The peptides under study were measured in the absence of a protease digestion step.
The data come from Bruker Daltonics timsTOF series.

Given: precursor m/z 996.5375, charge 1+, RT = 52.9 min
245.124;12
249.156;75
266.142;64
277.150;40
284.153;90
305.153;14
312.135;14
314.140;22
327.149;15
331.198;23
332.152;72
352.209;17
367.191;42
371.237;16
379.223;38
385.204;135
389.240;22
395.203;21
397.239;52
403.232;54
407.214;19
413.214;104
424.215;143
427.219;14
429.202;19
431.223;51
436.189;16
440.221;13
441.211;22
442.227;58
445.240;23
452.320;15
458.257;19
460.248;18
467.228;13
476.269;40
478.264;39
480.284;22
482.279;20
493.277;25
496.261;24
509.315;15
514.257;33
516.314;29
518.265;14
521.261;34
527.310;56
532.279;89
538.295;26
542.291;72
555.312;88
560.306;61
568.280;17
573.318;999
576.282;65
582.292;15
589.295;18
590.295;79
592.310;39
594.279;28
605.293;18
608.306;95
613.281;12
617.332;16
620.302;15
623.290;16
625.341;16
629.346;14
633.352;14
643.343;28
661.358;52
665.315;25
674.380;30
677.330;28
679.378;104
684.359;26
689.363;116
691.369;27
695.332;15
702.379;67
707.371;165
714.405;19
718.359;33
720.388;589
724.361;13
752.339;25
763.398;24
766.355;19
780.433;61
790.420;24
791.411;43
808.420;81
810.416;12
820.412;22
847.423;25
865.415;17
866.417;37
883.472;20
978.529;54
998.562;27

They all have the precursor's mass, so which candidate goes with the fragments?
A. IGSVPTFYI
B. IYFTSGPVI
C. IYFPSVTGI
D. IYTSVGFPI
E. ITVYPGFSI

Final answer: C, IYFPSVTGI.

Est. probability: 99%
Matched peaks: {"573.318": "y6", "720.388": "y7", "707.371": "b6", "424.215": "b3", "385.204": "internal PSVT", "689.363": "b6-H2O", "679.378": "a6", "608.306": "b5", "555.312": "y6-H2O", "808.420": "b7", "590.295": "b5-H2O", "249.156": "a2", "702.379": "y7-H2O", "780.433": "a7", "442.227": "internal PSVTG", "978.529": "precursor-H2O", "431.223": "internal FPSV", "476.269": "y5", "277.150": "b2", "521.261": "b4", "493.277": "a4", "847.423": "b8-H2O", "790.420": "b7-H2O", "389.240": "y4", "883.472": "y8", "458.257": "y5-H2O", "865.415": "b8", "371.237": "y4-H2O", "245.124": "internal FP"}